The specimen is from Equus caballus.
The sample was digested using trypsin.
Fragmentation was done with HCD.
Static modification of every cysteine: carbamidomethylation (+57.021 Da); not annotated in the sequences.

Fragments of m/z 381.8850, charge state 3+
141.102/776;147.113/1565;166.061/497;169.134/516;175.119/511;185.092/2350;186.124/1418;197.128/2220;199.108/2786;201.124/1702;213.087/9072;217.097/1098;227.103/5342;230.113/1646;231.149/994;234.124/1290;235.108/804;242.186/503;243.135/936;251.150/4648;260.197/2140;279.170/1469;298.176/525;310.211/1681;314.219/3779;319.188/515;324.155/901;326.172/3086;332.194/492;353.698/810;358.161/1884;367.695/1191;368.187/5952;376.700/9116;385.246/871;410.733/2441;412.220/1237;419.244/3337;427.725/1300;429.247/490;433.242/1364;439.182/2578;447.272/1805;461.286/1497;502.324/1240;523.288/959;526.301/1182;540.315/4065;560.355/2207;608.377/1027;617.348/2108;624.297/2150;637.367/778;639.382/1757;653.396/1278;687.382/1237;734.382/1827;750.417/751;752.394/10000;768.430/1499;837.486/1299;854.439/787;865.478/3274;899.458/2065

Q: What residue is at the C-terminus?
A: That is leucine or isoleucine (L/I).

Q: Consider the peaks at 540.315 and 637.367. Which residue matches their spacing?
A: The step is 97.052; proline (P) has residue mass 97.053 and matches it.

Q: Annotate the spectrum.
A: 186.124: b2, 279.170: y2, 314.219: b3, 319.188: b6^2, 324.155: internal-PEP, 326.172: internal-PDI, 367.695: b7-H2O^2, 368.187: b7-NH3^2, 376.700: b7^2, 412.220: internal-GKPE, 433.242: b8^2, 439.182: internal-PEPD, 523.288: b5-NH3, 540.315: b5, 637.367: b6, 734.382: b7-H2O, 752.394: b7, 837.486: a8, 865.478: b8

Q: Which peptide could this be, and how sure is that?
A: KGKPEPDIFL
P(correct): 0.99

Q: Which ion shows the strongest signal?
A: The peak at m/z 752.394 is the ion b7, which here means the first 7 residues (KGKPEPD), charge 1+.

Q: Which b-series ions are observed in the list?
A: b2, b3, b5, b6, b7 and b8.

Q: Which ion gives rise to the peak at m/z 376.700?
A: Peak at m/z 376.700, assigned b7^2: the first 7 residues (KGKPEPD), charge 2+.

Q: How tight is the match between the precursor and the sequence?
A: The calculated m/z equals 381.8851; accordingly, the error equals -0.3 ppm.